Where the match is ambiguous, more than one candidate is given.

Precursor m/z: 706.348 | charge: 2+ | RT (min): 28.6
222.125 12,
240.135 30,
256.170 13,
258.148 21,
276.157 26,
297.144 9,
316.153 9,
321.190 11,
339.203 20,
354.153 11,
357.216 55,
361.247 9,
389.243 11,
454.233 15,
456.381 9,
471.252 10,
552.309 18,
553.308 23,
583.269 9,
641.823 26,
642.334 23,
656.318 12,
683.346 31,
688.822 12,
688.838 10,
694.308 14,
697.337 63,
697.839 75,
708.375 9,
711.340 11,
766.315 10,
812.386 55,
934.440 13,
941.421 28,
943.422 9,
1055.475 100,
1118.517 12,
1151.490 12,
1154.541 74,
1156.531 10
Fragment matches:
- 240.14: b2-H2O+
- 258.15: b2+
- 276.16: y2+
- 339.20: b3-H2O+
- 357.22: b3+
- 389.24: y3+
- 454.23: b4-NH3+
- 471.25: b4+
- 552.31: y4+
- 583.27: b5-NH3+
- 641.82: y10++
- 683.35: y5+
- 697.34: prec-H2O++
- 697.84: prec-NH3++
- 711.34: b6-H2O+
- 812.39: y6+
- 941.42: y7+
- 1055.48: y8+
- 1118.52: b9-H2O+
- 1154.54: y9+
Suggested sequence: EKVNEEMYIEK
P(correct): 99%
Modified residues: none
Theoretical neutral mass: 1410.6701 Da
Share of listed intensity explained: 74%
Measured neutral mass: 1410.681 Da

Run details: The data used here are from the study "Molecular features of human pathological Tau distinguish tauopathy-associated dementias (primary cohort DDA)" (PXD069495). Species: Homo sapiens. Sample conditions: material: cerebral cortex; clinical group: Alzheimer disease; extract: sarkosyl-insoluble fraction. Digestion protease: trypsin. Data were collected on timsTOF Pro.